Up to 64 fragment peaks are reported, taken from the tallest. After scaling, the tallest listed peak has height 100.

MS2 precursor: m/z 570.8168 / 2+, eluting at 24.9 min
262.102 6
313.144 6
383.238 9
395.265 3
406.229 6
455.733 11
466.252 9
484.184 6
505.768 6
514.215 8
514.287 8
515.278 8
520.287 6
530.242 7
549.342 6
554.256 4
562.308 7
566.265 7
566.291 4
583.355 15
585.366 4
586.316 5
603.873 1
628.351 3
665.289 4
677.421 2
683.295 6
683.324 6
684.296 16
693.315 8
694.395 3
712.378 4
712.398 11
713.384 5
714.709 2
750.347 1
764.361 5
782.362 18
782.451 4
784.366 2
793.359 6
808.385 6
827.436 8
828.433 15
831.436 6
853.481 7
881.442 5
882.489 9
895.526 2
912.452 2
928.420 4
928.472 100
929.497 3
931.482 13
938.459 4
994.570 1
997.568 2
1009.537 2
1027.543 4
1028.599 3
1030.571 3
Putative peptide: IVTDESLHVK
Probability correct: 99%
Modified residues: none
Molecular formula: C50H85N13O17
Calculated monoisotopic mass: 1139.6186 Da
Matched intensity: 35%
Backbone bonds with an ion: 5 of 9
Measured neutral mass: 1139.619 Da
Residues whose order the peaks leave open: T3-D4, S6-L7, H8-K10
Fragment matches:
y8: 928.472
y5: 583.355
y8-H2O^2: 455.733
y6: 712.398
y3: 383.238
parent-NH3^2: 562.308
y9: 1027.543
y6-H2O: 694.395
y9-H2O: 1009.537

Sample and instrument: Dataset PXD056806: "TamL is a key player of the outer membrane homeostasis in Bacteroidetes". The material is from Flavobacterium johnsoniae. The sample: medium: CYE medium. Protease: trypsin. Analysis was carried out on timsTOF Pro.